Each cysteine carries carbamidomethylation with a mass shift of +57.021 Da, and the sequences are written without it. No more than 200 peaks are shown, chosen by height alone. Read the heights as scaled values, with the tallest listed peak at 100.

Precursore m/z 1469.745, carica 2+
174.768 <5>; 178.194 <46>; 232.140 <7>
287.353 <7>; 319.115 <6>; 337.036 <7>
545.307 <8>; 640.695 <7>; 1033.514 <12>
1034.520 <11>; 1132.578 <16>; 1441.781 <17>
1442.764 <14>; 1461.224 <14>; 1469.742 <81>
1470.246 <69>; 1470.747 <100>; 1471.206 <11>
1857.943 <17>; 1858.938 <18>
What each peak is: y2 232.140; y5 545.307; y10 1033.514; y11 1132.578; y14 1441.781; y18 1857.943; p-NH3²⁺ 1461.224; p²⁺ 1469.742; y10 isotope 1034.520; p²⁺ isotope 1470.246; p²⁺ 2nd isotope 1470.747; y18 isotope 1858.938
Top hit: ELLTEFGYKGEETPVIVGSALCALEGR - toss-up
Measured neutral mass: 2937.475 Da

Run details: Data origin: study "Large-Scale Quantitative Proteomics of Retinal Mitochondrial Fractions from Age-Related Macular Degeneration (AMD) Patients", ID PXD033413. Sample organism: Homo sapiens. The sample was digested using trypsin. Run on Orbitrap Fusion Lumos.